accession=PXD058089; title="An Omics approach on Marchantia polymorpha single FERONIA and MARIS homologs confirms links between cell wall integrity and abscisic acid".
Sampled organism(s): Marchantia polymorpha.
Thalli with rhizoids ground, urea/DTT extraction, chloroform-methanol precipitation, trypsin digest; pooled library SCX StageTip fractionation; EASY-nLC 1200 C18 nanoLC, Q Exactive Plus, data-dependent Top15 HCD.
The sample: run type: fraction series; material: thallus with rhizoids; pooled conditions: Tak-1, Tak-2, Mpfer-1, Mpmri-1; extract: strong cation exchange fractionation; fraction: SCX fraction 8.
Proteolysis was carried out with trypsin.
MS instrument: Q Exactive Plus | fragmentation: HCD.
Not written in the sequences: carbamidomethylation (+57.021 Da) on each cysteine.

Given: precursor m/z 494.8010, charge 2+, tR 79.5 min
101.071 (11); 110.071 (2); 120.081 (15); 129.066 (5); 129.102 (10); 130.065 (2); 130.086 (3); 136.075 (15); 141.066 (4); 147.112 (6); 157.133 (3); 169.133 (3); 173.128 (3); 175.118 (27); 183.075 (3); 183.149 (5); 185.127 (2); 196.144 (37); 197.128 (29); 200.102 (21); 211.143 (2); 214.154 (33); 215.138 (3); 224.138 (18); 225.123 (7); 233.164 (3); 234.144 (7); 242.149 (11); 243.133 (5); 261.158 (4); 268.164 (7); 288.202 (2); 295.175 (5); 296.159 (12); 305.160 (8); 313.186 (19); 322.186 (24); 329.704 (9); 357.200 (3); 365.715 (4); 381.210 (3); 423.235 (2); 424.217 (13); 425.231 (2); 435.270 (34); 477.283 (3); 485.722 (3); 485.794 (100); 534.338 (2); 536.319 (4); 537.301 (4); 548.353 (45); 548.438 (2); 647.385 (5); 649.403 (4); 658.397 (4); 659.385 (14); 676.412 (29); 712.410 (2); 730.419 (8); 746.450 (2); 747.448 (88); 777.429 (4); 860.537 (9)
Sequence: QLAQLLFR (prob. 99%)
Mods: none
Calculated monoisotopic mass: 987.5866 Da
Precursor error: +0.9 ppm
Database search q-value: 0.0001
Peak annotations:
- a1, 101.071
- immonium F, 120.081
- int LA-CO, 157.133
- y1, 175.118
- int LA, 185.127
- int AQ, 200.102
- a2, 214.154
- b2-H2O, 224.138
- b2-NH3, 225.123
- int LF-CO, 233.164
- b2, 242.149
- int LF, 261.158
- b3-H2O, 295.175
- b3-NH3, 296.159
- y2-NH3, 305.160
- b3, 313.186
- y2, 322.186
- y6-NH3 2+, 365.715
- b4-H2O, 423.235
- b4-NH3, 424.217
- y3, 435.270
- precursor-H2O 2+, 485.794
- b5-H2O, 536.319
- b5-NH3, 537.301
- y4, 548.353
- b6-H2O, 649.403
- y5-NH3, 659.385
- y5, 676.412
- y6-NH3, 730.419
- y6, 747.448
- y7, 860.537